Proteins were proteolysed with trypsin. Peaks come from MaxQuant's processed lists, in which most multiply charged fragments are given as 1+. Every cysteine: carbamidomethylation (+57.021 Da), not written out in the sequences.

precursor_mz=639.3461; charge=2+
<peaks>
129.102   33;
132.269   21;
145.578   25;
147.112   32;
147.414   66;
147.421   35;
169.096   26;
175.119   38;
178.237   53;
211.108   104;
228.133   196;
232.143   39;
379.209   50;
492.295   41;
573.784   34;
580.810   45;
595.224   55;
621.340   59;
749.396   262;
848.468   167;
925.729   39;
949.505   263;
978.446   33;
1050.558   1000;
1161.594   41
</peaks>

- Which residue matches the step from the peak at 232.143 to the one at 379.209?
  A gap of 147.066 fits phenylalanine (F), residue mass 147.068.

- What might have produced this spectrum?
  VQTTVQEIFGR - confident

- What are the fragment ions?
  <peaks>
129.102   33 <n/a>;
132.269   21 <n/a>;
145.578   25 <n/a>;
147.112   32 <n/a>;
147.414   66 <n/a>;
147.421   35 <n/a>;
169.096   26 <n/a>;
175.119   38 <y1>;
178.237   53 <n/a>;
211.108   104 <b2-NH3>;
228.133   196 <b2>;
232.143   39 <y2>;
379.209   50 <y3>;
492.295   41 <y4>;
573.784   34 <n/a>;
580.810   45 <y10-H2O(2+)>;
595.224   55 <n/a>;
621.340   59 <y5>;
749.396   262 <y6>;
848.468   167 <y7>;
925.729   39 <n/a>;
949.505   263 <y8>;
978.446   33 <n/a>;
1050.558   1000 <y9>;
1161.594   41 <y10-NH3>
</peaks>

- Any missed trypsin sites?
  No site was missed.

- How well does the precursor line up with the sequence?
  Compared with the calculated m/z (639.3461), the error amounts to +0.1 ppm.

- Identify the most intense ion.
  The annotation at m/z 1050.558 is y9, which stands for the last 9 residues (TTVQEIFGR), charge 1+.